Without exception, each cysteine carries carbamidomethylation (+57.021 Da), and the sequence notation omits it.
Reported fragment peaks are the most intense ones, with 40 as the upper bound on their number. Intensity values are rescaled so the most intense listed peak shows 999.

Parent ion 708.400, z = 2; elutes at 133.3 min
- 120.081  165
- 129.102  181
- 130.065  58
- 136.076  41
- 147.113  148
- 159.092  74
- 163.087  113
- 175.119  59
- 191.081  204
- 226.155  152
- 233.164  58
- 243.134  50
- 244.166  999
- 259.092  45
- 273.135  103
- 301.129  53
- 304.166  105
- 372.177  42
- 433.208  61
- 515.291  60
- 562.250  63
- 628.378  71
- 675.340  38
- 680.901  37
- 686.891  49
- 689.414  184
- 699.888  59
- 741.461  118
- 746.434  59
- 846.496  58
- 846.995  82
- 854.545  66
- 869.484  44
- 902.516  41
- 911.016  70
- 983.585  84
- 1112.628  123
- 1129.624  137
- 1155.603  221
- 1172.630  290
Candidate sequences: {"[+43.0058]-FIEELLIRDPK": "90%"}
Mods: carbamylation on the N-terminus
Monoisotopic mass: 1414.7820 Da
Matched intensity: 74%
Bond coverage: 9 of 10
Taxon: Nematostella vectensis
Residues the ladder does not order: R8-D9
Matched peaks:
- 120.081  165 <F immonium>
- 129.102  181 <y1-H2O+>
- 130.065  58 <unassigned>
- 136.076  41 <unassigned>
- 147.113  148 <y1+>
- 159.092  74 <unassigned>
- 163.087  113 <a1+>
- 175.119  59 <unassigned>
- 191.081  204 <b1+>
- 226.155  152 <y2-H2O+>
- 233.164  58 <unassigned>
- 243.134  50 <int IE>
- 244.166  999 <y2+>
- 259.092  45 <int EE>
- 273.135  103 <unassigned>
- 301.129  53 <unassigned>
- 304.166  105 <b2+>
- 372.177  42 <int IEE>
- 433.208  61 <b3+>
- 515.291  60 <y4+>
- 562.250  63 <b4+>
- 628.378  71 <y5+>
- 675.340  38 <b5+>
- 680.901  37 <unassigned>
- 686.891  49 <unassigned>
- 689.414  184 <unassigned>
- 699.888  59 <parent-NH3++>
- 741.461  118 <y6+>
- 746.434  59 <unassigned>
- 846.496  58 <unassigned>
- 846.995  82 <unassigned>
- 854.545  66 <y7+>
- 869.484  44 <unassigned>
- 902.516  41 <unassigned>
- 911.016  70 <unassigned>
- 983.585  84 <y8+>
- 1112.628  123 <y9+>
- 1129.624  137 <unassigned>
- 1155.603  221 <b9-NH3+>
- 1172.630  290 <b9+>

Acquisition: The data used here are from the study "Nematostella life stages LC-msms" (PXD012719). The sample was prepared from Nematostella vectensis. Digestion: trypsin. These are HCD spectra acquired on Q Exactive.